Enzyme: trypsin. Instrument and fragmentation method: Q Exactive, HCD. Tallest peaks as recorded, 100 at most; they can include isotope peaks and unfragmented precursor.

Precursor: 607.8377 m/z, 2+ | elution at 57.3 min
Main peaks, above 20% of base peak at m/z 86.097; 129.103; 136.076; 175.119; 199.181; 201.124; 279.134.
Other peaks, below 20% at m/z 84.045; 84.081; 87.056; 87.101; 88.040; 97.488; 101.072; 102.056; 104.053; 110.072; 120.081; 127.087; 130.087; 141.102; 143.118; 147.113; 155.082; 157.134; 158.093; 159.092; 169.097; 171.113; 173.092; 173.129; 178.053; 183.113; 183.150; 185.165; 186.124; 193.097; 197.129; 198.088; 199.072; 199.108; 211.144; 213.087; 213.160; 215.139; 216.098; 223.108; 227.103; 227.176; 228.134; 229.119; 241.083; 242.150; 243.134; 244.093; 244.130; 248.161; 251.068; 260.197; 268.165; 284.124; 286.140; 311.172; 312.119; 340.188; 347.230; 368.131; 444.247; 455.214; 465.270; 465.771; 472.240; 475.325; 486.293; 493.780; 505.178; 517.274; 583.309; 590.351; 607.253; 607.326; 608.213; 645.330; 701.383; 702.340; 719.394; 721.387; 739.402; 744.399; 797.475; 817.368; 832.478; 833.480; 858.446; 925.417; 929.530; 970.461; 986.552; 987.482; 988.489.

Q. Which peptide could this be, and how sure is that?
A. DLGPLEDKVTK
Estimated probability: 0.99

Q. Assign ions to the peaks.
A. y1 (147.113); y2 (248.161); y3 (347.230); y4 (475.325); y5 (590.351); y6 (719.394); y7 (832.478); y8 (929.530); y8²⁺ (465.270); y9 (986.552); y9²⁺ (493.780); b2 (229.119); b3 (286.140); y1-H2O (129.103); y1-NH3 (130.087); y6-H2O (701.383); a1 (88.040); a2 (201.124); internal LGP (268.165); internal PLE (340.188); internal DKVT (444.247); internal PLED (455.214); internal EDKV (472.240); internal PLEDK (583.309); Imm-E-H2O (84.045); Imm-K-NH3 (84.081); Imm-L/I (86.097); Imm-E (102.056); Imm-L/I M+1 (87.101); y8²⁺ M+1 (465.771); y7 M+1 (833.480)

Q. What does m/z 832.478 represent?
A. The signal at m/z 832.478 is annotated y7: the last 7 residues (LEDKVTK), charge 1+.

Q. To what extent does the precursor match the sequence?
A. By calculation the m/z is 607.8350, which means an error of +4.5 ppm.

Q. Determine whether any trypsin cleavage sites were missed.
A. Missed sites: 1, after K8.

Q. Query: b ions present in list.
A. b2 and b3.